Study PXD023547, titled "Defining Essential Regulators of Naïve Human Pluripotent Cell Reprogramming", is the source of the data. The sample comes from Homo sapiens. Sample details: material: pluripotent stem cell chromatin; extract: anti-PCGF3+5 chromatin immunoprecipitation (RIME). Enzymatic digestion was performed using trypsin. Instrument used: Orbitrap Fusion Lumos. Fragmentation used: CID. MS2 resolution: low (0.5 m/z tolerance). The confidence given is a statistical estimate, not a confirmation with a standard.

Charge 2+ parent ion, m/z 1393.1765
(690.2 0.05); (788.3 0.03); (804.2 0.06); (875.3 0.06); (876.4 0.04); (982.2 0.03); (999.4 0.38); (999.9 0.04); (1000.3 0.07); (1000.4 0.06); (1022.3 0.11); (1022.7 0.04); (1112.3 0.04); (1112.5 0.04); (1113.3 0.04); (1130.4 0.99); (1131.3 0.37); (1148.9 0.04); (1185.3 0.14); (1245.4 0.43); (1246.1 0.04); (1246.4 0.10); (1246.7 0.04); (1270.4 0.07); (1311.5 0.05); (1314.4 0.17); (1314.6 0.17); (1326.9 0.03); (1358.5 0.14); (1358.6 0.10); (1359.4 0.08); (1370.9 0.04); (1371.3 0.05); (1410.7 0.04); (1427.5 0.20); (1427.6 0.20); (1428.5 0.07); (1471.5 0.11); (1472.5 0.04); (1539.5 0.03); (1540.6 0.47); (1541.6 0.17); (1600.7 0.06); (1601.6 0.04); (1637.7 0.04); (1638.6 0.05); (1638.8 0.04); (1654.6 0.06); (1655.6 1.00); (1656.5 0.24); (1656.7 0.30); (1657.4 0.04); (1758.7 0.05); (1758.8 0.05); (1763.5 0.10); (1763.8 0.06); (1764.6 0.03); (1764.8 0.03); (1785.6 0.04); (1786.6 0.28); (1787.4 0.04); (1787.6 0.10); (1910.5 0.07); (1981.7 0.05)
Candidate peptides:
1) [+304.2071]-EQQNAFYEILN[+0.9840]MPNLNEEQR | firm, 99%
Modifications: a TMTpro tag on the N-terminus and deamidation on N11
Precursor mass error: +1.3 ppm
Intensity explained: 72%
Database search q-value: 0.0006
Neutral mass: 2784.338 Da
Order not fixed by the main ion series: E1-Q3, P13-N14, L15-R20
Fragment annotation:
690.2	b3
788.3	y6
804.2	b4
875.3	b5
876.4	b5 isotope
999.4	y8
1022.3	b6
1113.3	y9-NH3
1130.4	y9
1131.3	y9 isotope
1185.3	b7
1245.4	y10
1314.4	b8
1358.5	y11
1410.7	b9-NH3
1427.5	b9
1471.5	y12
1472.5	y12 isotope
1540.6	b10
1541.6	b10 isotope
1600.7	y13
1601.6	y13 isotope
1637.7	b11-H2O
1638.6	b11-NH3
1655.6	b11
1656.5	b11 isotope
1758.7	a12
1763.5	y14
1786.6	b12
1981.7	y16